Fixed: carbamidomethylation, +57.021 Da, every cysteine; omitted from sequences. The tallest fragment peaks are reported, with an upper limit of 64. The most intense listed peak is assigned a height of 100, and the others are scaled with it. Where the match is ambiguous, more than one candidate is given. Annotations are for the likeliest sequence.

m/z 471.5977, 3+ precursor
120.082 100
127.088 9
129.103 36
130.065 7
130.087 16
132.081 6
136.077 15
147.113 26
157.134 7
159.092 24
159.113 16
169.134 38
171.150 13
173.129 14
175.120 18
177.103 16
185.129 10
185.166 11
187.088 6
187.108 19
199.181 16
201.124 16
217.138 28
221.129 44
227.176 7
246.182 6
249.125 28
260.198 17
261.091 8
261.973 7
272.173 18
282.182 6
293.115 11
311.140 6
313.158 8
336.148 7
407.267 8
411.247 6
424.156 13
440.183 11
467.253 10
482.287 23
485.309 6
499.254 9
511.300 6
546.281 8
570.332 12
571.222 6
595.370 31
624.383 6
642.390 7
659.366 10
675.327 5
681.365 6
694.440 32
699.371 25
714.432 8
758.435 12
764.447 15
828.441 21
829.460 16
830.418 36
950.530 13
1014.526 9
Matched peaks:
y1 +K	147.113
y2 +L	260.198
y4 +NH	511.300
y5 +I	624.383
y7 +GM(ox)	828.441
y8 +W	1014.526
b2 +LS	201.124
y1-H2O	129.103
y1-NH3	130.087
y7-CH4SO	764.447
y8-NH3++	499.254
b3-H2O	282.182
a2	173.129
imm(W)	159.092
Proposed sequence: LSVVWGM(ox)INHLK - almost certain
Chemical formula: C65H105N17O16S
Neutral mass: 1411.771 Da

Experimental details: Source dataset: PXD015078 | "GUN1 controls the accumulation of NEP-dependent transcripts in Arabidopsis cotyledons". Taxon: Arabidopsis thaliana. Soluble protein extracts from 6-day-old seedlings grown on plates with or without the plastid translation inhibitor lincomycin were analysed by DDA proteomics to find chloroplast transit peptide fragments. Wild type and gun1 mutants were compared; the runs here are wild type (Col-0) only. Conditions of this sample: strain: Col-0; genotype: wild type; material: seedlings (cotyledons); treatment: none (no lincomycin); time: 6 days after sowing; extract: soluble protein fraction. Protease used: trypsin. Instrument: Q Exactive.